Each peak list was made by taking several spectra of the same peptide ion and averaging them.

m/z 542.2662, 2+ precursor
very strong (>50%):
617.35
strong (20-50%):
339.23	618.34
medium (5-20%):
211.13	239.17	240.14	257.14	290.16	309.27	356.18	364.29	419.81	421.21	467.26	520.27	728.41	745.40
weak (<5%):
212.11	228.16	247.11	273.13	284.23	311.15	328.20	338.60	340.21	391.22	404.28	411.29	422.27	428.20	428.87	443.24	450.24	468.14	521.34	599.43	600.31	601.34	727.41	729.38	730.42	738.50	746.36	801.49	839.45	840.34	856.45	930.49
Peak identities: 290.16: y2 | 421.21: y3 | 520.27: y4 | 617.35: y5 | 309.27: y5²⁺ | 745.40: y6 | 211.13: b2 | 339.23: b3 | 467.26: b4 | 404.28: y3-NH3 | 600.31: y5-NH3 | 727.41: y6-H2O | 728.41: y6-NH3 | 364.29: y6-H2O²⁺ | 428.20: y7-H2O²⁺ | 311.15: a3 | 422.27: y3 M+1 | 468.14: b4 M+1 | 521.34: y4 M+1 | 601.34: y5-NH3 M+1 | 618.34: y5 M+1 | 729.38: y6-NH3 M+1 | 746.36: y6 M+1
Rank 1: Q(-17.03)VQQPVMDR, 0.99
PTMs: cyclisation to pyroglutamate on Q1 | Chemical formula: C45H74N14O15S | Monoisotopic mass: 1082.5179 Da | Explained intensity: 78% | Cleavages seen: 6 of 8 | From protein: Cell division protein FtsZ (ftsZ, P0A9A6) | Residues: 330-338 | Species: Escherichia coli | Residues the ladder does not order: Q1-V2, D8-R9

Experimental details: Organism: Escherichia coli. Fragmentation: HCD. Expect fragment mass errors of up to 0.5 m/z.